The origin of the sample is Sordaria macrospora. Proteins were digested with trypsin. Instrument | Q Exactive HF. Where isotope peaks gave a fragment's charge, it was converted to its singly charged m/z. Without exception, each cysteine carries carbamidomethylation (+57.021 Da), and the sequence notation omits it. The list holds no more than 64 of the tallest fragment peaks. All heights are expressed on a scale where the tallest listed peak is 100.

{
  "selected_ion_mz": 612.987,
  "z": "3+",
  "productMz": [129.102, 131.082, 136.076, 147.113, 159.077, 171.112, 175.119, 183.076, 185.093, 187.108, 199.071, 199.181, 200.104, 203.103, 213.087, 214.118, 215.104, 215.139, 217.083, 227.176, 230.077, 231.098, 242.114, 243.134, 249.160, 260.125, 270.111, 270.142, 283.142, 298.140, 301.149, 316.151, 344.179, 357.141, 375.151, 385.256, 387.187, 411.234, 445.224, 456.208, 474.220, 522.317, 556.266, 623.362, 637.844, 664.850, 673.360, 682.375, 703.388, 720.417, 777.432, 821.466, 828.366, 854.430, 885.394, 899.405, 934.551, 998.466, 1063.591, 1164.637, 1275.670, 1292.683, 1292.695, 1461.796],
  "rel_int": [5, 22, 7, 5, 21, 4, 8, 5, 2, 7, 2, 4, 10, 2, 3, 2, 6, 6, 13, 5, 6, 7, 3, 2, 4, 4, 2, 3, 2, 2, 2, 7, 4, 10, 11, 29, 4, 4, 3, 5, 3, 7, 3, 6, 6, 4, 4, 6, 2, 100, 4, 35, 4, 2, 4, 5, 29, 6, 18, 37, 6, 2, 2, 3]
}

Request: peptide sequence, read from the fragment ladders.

The precursor at m/z 612.987 with charge 3+ has a neutral mass of 1835.939 Da.

y series | from C-terminus | start H2O + H+ (19.018):
y1 175.119: +156.101 = R
y3 385.256: +210.137 = a gap consistent with L/I + P
y4 522.317: +137.061 = H
y5 623.362: +101.045 = T
y6 720.417: +97.055 = P
y7 821.466: +101.049 = T
y8 934.551: +113.085 = L/I
y9 1063.591: +129.040 = E
y10 1164.637: +101.046 = T
y11 1292.695: +128.058 = Q
Beyond the last y ion, up to the whole peptide (MH+): 544.25 = a stretch of undetermined residues

b series from the N-terminal end, starting value H+ (1.007):
b2 159.077: +158.070 = a gap consistent with A + S, or G + T
b3 260.125: +101.048 = T
b4 375.151: +115.026 = D
b5 474.220: +99.069 = V

The complement of y 1292.695 lies 71.04 from b 474.220: A

Putting the steps together: <158.070>TDVAQTELTPTH<210.137>R. This is not a full sequence. I and L are not distinguished.

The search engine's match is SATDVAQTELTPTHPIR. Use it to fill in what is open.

The gap of 158.070 is SA, calculated 158.069.
The gap of 210.137 is PI, calculated 210.137.
Peptide mass: 1835.938 Da (calculated).

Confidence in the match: 99%
Matched peaks: y1 = 175.119; y3 = 385.256; y4 = 522.317; y5 = 623.362; y6 = 720.417; y7 = 821.466; y7++ = 411.234; y8 = 934.551; y9 = 1063.591; y10 = 1164.637; y11 = 1292.695; y12++ = 682.375; b2 = 159.077; b3 = 260.125; b4 = 375.151; b5 = 474.220; y6-NH3 = 703.388; y11-NH3 = 1275.670; y11-H2O++ = 637.844; y12-H2O++ = 673.360; b3-H2O = 242.114; b4-H2O = 357.141; b5-H2O = 456.208; b9-H2O = 885.394; a2 = 131.082; VA internal = 171.112; DV-CO internal = 187.108; TD-H2O internal = 199.071; AQ internal = 200.104; TE-CO internal = 203.103; TE-H2O internal = 213.087; DV internal = 215.104; LT internal = 215.139; TD internal = 217.083; TE internal = 231.098; EL internal = 243.134; AQT-H2O internal = 283.142; TDV-H2O internal = 298.140; AQT internal = 301.149; TDV internal = 316.151; ATDV internal = 387.187